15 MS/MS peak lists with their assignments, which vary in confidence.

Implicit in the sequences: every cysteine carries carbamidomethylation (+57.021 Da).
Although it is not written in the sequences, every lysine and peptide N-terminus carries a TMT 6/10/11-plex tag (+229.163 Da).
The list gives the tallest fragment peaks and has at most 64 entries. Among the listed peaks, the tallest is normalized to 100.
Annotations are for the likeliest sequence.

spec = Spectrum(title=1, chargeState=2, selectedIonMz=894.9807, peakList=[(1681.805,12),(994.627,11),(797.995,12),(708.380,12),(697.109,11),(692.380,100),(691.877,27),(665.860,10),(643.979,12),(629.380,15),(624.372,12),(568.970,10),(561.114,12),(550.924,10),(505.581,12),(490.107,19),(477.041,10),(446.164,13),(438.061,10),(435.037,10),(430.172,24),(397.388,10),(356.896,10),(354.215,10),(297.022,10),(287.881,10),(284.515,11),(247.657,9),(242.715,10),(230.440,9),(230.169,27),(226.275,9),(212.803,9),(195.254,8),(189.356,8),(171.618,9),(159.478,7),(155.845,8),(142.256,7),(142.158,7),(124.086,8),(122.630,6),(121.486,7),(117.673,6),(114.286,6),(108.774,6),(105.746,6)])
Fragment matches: -
Plausible peptides: not identified

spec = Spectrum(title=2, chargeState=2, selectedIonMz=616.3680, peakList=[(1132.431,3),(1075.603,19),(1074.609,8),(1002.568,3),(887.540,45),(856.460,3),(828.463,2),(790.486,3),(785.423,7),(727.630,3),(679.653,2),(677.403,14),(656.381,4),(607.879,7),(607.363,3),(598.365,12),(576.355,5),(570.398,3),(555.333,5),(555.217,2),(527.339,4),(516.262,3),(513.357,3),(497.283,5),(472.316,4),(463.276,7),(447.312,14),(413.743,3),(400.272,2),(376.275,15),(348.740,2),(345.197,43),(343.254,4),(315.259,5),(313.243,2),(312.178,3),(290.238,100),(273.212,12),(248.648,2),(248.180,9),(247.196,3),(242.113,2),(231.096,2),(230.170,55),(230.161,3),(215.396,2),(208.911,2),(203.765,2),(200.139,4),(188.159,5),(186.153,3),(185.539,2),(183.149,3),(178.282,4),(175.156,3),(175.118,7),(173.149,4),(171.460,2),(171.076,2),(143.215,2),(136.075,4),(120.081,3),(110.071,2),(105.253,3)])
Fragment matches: y1 +K (376.275), y2 +A (447.312), y3 +E (576.355), y4 +T (677.403), y5 +L (790.486), y6 +P (887.540), b1 +D (345.197), b3 +PL (555.333), b4 +T (656.381), b5 +E (785.423), b6 +A (856.460), a3 (527.339), a6 (828.463), p-H2O²⁺ (607.363), whole tag (230.170)
Plausible peptides:
- DPLTEAK, probability 90%
Mods: only the fixed ones; Stretches of unproven order: none

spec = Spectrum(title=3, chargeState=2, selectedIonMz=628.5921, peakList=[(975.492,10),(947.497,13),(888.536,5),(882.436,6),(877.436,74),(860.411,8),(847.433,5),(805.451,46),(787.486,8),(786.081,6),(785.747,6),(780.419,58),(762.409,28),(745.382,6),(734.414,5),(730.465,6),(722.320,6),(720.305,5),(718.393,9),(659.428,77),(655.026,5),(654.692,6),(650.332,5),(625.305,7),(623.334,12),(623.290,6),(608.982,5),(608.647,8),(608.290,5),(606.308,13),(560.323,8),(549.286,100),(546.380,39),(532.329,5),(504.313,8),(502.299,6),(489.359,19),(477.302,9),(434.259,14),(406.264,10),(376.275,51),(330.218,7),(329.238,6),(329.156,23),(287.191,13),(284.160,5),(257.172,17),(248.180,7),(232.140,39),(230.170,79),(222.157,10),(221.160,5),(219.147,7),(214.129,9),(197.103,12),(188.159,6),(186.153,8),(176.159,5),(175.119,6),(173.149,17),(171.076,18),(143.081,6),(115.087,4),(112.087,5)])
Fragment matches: -
Plausible peptides: none found

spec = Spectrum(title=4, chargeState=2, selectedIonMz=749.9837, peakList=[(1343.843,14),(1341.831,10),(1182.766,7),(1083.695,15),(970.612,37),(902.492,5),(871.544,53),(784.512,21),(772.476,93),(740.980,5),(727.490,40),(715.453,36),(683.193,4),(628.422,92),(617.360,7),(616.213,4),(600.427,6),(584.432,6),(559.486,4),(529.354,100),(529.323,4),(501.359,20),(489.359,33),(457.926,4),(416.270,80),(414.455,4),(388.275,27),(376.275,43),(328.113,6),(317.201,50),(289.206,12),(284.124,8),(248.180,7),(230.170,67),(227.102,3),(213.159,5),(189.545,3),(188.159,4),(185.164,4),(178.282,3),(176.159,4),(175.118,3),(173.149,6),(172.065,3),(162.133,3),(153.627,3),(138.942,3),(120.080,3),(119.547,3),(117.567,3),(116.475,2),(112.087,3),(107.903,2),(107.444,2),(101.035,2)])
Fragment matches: -
Plausible peptides: none found

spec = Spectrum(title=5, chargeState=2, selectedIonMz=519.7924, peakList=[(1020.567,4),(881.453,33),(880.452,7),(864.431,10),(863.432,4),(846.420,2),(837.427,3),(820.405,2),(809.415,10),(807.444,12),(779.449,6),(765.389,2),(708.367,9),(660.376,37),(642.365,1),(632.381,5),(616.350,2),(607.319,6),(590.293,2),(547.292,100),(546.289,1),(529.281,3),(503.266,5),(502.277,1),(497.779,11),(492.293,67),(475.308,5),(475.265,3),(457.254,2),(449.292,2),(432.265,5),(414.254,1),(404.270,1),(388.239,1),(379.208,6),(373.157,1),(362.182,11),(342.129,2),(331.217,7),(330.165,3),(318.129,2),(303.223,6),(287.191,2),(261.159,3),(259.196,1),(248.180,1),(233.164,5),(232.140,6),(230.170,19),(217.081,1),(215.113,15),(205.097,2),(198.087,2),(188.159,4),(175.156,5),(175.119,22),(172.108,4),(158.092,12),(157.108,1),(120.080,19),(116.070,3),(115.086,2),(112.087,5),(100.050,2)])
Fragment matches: -
Plausible peptides: no confident match

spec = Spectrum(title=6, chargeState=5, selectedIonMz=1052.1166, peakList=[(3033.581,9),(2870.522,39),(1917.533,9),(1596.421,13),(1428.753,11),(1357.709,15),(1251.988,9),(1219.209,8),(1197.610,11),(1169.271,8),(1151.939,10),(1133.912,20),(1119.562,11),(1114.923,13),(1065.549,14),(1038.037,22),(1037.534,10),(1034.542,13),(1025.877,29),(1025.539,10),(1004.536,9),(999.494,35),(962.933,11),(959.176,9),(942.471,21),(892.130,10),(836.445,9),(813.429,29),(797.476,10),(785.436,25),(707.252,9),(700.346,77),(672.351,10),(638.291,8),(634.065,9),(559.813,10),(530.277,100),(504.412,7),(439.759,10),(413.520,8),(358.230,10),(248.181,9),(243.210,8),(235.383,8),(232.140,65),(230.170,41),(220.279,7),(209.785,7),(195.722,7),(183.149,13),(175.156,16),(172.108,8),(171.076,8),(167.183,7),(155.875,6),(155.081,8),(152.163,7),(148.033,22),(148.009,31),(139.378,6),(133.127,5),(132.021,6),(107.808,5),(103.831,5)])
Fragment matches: -
Plausible peptides: unknown

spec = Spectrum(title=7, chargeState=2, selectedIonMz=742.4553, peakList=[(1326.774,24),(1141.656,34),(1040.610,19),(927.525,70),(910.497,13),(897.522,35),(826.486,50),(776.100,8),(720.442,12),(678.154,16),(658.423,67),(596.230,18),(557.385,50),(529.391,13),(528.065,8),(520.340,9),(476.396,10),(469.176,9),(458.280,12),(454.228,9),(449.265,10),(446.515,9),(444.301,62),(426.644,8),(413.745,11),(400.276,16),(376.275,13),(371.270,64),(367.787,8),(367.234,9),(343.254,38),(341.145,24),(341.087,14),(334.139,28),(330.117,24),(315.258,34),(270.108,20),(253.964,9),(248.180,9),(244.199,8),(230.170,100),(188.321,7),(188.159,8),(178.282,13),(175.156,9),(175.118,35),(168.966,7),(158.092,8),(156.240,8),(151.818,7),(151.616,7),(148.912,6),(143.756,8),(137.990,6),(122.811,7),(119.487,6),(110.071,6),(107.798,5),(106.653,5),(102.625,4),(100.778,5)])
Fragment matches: -
Plausible peptides: no peptide assigned

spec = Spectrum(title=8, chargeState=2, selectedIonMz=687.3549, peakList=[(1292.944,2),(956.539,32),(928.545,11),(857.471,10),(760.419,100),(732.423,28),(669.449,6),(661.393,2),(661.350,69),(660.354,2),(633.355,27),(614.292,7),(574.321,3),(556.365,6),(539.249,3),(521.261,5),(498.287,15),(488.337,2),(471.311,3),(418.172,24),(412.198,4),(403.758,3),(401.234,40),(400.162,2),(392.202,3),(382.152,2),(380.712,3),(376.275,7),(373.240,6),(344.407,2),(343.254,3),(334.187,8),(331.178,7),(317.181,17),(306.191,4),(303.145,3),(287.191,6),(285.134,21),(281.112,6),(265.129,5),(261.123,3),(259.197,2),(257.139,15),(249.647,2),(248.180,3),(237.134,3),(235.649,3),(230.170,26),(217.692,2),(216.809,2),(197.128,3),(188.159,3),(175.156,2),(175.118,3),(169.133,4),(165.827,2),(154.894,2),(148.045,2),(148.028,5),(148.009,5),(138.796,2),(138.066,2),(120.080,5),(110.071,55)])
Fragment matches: -
Plausible peptides: unknown

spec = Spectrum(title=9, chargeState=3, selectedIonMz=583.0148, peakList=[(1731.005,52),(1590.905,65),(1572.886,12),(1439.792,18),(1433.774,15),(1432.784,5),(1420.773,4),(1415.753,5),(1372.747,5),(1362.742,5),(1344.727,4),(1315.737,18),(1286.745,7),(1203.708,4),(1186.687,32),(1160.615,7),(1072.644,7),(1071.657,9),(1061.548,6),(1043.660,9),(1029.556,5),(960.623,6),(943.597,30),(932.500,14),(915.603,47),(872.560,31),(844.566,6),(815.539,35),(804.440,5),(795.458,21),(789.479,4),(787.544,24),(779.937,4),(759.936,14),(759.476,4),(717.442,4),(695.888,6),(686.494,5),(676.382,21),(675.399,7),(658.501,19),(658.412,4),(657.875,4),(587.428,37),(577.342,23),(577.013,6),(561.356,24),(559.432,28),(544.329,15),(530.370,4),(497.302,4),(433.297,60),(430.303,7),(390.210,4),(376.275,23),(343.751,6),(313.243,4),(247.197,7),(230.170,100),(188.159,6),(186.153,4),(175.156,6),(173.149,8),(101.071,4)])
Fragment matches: -
Plausible peptides: no confident match

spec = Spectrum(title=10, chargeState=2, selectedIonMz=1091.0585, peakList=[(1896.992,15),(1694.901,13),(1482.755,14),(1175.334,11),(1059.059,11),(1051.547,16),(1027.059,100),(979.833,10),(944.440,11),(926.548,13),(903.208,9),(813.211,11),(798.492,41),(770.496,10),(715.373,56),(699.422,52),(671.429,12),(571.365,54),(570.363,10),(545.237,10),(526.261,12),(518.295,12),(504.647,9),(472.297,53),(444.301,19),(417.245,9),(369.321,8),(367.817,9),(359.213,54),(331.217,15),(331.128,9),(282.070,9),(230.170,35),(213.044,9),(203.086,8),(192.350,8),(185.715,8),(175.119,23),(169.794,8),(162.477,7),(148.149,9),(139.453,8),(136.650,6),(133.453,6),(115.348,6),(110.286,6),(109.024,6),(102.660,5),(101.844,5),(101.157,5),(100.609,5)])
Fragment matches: y1 +R (175.119), y3 +LE (417.245), y4 +T (518.295), b1 +E (359.213), b2 +L (472.297), b3 +V (571.365), b4 +Q (699.422), b5 +V (798.492), b6 +Q (926.548), y6-CH4SO (715.373), a1 (331.217), a2 (444.301), a4 (671.429), a5 (770.496), p-CH4SO²⁺ (1059.059), whole tag (230.170)
Plausible peptides:
- ELVQVQTLM[Oxidation]DNM[Oxidation]TLER, probability 95%
Mods: oxidation on M9 and oxidation on M12; Stretches of unproven order: T7-M12, L14-E15

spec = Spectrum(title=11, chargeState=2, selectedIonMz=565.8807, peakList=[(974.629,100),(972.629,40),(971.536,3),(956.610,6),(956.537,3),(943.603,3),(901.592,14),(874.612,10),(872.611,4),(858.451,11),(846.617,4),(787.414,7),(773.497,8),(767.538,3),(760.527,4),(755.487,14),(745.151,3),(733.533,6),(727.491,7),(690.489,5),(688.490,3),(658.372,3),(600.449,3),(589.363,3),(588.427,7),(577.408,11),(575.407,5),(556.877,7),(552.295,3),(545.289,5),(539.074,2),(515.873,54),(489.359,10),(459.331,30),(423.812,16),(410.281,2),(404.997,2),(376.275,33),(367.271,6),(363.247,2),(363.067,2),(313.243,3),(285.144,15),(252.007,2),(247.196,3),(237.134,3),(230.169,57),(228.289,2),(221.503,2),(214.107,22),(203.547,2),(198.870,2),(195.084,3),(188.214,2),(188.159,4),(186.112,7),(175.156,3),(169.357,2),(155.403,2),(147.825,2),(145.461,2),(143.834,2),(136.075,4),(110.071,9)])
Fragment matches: -
Plausible peptides: no peptide assigned

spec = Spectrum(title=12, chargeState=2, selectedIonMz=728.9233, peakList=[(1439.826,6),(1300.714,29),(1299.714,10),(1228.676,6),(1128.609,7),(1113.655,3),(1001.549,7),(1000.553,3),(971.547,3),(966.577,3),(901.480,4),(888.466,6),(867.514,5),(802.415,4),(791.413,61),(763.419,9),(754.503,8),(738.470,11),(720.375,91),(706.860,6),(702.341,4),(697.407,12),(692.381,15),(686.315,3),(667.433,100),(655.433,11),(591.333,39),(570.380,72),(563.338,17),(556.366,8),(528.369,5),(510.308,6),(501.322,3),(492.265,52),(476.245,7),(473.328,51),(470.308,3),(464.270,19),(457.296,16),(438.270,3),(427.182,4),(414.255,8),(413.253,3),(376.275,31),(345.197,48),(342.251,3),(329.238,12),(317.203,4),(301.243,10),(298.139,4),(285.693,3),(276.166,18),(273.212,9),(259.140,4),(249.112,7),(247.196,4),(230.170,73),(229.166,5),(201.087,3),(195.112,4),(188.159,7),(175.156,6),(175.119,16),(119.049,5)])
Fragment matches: -
Plausible peptides: unassigned

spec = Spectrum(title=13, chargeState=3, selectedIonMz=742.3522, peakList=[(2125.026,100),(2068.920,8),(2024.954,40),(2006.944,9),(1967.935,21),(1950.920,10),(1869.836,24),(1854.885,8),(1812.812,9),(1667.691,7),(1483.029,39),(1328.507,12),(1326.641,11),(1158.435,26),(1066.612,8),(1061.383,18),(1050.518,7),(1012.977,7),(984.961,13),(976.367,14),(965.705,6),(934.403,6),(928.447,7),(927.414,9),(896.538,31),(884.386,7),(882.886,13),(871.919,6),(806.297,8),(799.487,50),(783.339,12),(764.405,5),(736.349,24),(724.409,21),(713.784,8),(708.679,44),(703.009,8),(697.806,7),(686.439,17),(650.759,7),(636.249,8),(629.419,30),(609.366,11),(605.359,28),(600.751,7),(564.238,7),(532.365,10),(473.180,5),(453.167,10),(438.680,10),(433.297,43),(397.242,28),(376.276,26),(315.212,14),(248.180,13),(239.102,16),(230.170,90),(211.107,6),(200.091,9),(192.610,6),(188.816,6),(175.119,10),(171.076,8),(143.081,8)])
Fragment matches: -
Plausible peptides: no reliable match

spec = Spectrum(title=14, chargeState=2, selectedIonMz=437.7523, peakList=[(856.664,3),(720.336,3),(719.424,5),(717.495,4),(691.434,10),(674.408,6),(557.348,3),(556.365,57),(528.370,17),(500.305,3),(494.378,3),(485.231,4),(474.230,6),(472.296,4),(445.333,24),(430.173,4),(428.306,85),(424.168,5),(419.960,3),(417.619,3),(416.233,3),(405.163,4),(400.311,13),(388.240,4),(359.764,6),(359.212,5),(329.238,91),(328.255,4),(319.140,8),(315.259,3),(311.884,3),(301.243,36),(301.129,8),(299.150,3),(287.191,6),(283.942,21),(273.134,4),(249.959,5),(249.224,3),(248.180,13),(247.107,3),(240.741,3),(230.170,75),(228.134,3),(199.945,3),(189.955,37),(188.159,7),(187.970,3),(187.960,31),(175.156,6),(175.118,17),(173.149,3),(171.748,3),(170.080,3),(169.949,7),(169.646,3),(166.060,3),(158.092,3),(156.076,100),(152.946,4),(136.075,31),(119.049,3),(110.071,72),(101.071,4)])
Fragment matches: -
Plausible peptides: no reliable match

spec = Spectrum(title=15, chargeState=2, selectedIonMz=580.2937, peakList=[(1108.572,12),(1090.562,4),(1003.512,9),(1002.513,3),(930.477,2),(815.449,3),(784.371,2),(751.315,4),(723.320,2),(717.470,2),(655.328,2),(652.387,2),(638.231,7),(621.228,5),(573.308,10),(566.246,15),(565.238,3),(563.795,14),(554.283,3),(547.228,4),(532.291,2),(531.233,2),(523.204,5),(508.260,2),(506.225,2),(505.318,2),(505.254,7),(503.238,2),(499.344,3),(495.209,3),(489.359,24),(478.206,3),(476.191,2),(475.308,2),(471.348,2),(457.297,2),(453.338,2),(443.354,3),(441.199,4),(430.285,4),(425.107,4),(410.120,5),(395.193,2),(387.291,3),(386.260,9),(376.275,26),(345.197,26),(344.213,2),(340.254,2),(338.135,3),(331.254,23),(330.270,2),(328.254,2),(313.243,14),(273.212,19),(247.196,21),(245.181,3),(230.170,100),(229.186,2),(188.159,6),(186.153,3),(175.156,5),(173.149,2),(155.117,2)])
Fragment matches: -
Plausible peptides: no confident match

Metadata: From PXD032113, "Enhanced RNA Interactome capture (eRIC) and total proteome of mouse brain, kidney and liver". The analysed material came from Mus musculus. Organ cryosections UV-crosslinked (254 nm) or not, lysed, poly(A) RNPs captured on LNA2.T beads and RNase-eluted; SP3 digestion, TMT10plex labelling, high-pH fractionation; nano-LC C18 on Orbitrap Fusion Lumos, positive DDA. Proteolytic enzyme: trypsin. Acquisition was done on Orbitrap Fusion Lumos.